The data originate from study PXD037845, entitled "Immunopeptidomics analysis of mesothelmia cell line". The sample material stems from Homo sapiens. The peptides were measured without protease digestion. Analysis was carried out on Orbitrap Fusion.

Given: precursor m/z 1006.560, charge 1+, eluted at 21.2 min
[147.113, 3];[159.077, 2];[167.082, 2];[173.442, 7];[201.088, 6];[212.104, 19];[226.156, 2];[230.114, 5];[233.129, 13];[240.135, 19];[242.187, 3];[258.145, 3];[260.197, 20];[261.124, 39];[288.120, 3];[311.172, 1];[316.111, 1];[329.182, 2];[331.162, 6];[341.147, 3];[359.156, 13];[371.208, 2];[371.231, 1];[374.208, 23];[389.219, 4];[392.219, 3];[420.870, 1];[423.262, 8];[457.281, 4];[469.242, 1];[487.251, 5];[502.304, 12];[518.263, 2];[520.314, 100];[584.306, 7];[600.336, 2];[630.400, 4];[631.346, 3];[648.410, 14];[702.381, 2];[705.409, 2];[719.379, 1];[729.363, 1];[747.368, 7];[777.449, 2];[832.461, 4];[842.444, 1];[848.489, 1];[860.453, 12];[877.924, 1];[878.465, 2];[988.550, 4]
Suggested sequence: ASAEKPYLK (prob. 0.99)
Molecular formula: C46H75N11O14
Calculated mass: 1005.5495 Da
Explained intensity: 87%
Cleavages seen: 7 of 8
Protein's organism: Homo sapiens
Observed mass: 1005.553 Da
Order not shown by the fragments: A1-S2
Ion assignments: 147.113 is y1 | 159.077 is b2 | 201.088 is internal-AE | 226.156 is internal-KP | 230.114 is b3 | 233.129 is internal-PY-CO | 240.135 is internal-EK-H2O | 242.187 is y2-H2O | 258.145 is internal-EK | 260.197 is y2 | 261.124 is internal-PY | 288.120 is internal-SAE | 311.172 is internal-AEK-H2O | 329.182 is internal-AEK | 331.162 is a4 | 341.147 is b4-H2O | 359.156 is b4 | 374.208 is internal-PYL | 389.219 is internal-KPY | 423.262 is y3 | 469.242 is b5-H2O | 487.251 is b5 | 502.304 is y4-H2O | 518.263 is internal-EKPY | 520.314 is y4 | 584.306 is b6 | 648.410 is y5 | 719.379 is a7 | 729.363 is b7-H2O | 747.368 is b7 | 777.449 is y6 | 832.461 is a8 | 842.444 is b8-H2O | 848.489 is y7 | 860.453 is b8 | 988.550 is parent-H2O